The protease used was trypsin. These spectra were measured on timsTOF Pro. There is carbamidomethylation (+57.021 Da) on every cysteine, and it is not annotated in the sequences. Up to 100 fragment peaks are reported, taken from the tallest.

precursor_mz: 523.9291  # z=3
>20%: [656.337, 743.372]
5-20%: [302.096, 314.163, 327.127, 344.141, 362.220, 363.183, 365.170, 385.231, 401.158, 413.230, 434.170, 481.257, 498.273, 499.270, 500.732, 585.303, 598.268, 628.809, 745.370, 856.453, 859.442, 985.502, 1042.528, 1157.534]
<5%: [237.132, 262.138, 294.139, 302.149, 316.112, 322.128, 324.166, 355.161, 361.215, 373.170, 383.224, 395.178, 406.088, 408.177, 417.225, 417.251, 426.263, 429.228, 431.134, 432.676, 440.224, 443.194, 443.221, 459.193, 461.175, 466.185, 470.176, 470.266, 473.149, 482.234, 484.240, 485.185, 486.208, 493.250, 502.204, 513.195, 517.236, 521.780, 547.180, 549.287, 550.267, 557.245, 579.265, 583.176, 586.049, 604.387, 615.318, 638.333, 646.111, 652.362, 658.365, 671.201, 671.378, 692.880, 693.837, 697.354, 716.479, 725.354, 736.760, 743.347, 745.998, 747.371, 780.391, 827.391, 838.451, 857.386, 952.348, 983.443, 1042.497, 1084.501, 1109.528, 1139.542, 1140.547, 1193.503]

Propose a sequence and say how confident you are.
IAEVDGEISASHVSR
Conf.: confident
Other contenders: -

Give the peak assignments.
237.13 int. HV; 302.10 int. DGE; 314.16 b3; 344.14 int. EVD; 361.22 y3; 363.18 y7-H2O++; 413.23 b4; 484.24 y9-H2O++; 493.25 y9++; 498.27 y4; 585.30 y5; 628.81 y12++; 638.33 y6-H2O; 656.34 y6; 725.35 y7-H2O; 743.37 y7; 838.45 y8-H2O; 856.45 y8; 985.50 y9; 1042.53 y10; 1139.54 y11-H2O; 1140.55 y11-H2O M+1; 1157.53 y11